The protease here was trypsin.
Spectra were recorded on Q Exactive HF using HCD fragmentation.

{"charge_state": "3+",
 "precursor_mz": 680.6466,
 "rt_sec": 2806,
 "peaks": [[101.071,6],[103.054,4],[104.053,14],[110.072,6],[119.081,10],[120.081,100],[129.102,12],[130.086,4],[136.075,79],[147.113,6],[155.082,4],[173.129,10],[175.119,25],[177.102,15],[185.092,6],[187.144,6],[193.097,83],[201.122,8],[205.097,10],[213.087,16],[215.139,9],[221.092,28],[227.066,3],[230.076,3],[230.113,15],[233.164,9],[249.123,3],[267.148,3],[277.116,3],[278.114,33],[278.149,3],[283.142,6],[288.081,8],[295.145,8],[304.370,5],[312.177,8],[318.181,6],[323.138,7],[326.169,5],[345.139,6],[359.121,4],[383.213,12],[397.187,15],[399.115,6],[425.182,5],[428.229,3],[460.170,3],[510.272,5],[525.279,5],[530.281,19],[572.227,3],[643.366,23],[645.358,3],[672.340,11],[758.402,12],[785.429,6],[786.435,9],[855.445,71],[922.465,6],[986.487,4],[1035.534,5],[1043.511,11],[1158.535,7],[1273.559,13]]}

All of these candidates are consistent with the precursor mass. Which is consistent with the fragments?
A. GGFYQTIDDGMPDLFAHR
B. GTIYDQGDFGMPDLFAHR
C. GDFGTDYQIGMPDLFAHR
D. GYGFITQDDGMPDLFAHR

(D)

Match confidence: almost certain, 99%
Ion assignments: 175.119 y1; 312.177 y2; 383.213 y3; 530.281 y4; 643.366 y5; 758.402 y6; 855.445 y7; 428.229 y7++; 986.487 y8; 1043.511 y9; 1158.535 y10; 1273.559 y11; 221.092 b2; 278.114 b3; 425.182 b4; 193.097 a2; 397.187 a4; 177.102 int(GF-CO); 185.092 int(PD-CO); 187.144 int(IT-CO); 205.097 int(GF); 213.087 int(PD); 215.139 int(IT); 230.113 int(TQ); 288.081 int(DDG); 318.181 int(GFI); 326.169 int(PDL); 345.139 int(TQD); 359.121 int(QDD); 460.170 int(TQDD); 101.071 imm(Q); 104.053 imm(M); 110.072 imm(H); 120.081 imm(F); 136.075 imm(Y)